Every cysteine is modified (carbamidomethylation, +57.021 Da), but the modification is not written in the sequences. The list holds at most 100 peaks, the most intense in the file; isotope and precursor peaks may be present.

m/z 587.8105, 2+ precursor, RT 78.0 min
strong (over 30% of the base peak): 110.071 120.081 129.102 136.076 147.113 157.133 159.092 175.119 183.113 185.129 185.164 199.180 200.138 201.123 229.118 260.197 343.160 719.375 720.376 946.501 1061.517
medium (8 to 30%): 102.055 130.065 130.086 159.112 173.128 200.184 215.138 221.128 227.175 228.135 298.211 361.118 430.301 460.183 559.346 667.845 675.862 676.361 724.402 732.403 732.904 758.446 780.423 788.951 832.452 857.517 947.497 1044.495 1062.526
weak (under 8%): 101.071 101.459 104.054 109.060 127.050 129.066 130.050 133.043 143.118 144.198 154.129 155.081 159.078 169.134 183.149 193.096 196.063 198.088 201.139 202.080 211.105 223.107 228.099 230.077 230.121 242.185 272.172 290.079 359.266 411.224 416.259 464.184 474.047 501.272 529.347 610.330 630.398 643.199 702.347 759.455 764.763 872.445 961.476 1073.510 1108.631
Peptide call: LDNICEAVLK
ID confidence: 99%
PTMs: only the fixed ones
Chemical formula: C50H87N13O17S
Mass error: +0.1 ppm
Explained intensity: 41%
Bonds covered: 9 of 9
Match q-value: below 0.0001
Protein: Chromodomain-helicase-DNA-binding protein 7 (Chd7, A2AJK6)
Residues: 2309-2318
Taxon: Mus musculus
Peak assignments:
m/z 147.113: y1
m/z 260.197: y2
m/z 359.266: y3
m/z 430.301: y4
m/z 559.346: y5
m/z 719.375: y6
m/z 832.452: y7
m/z 946.501: y8
m/z 1061.517: y9
m/z 229.118: b2
m/z 343.160: b3
m/z 129.102: y1-H2O
m/z 130.086: y1-NH3
m/z 242.185: y2-H2O
m/z 702.347: y6-NH3
m/z 1044.495: y9-NH3
m/z 211.105: b2-H2O
m/z 201.123: a2
m/z 361.118: internal CEA
m/z 460.183: internal CEAV
m/z 102.055: immonium E
m/z 133.043: immonium C(cam)
m/z 230.121: b2 iso1
m/z 720.376: y6 iso1
m/z 947.497: y8 iso1
m/z 1062.526: y9 iso1

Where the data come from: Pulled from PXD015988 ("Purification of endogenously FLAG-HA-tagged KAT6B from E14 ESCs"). Sample species: Mus musculus. Experimental condition: strain: E14 embryonic stem cells; material: nuclear extract; genotype: endogenous N-terminal FLAG-HA-tagged Kat6b; treatment: FLAG affinity purification, bait KAT6B; extract: anti-FLAG pull-down eluate, in-gel trypsin digest. The protease used was trypsin. Which instrument and fragmentation? Orbitrap Fusion Lumos and HCD.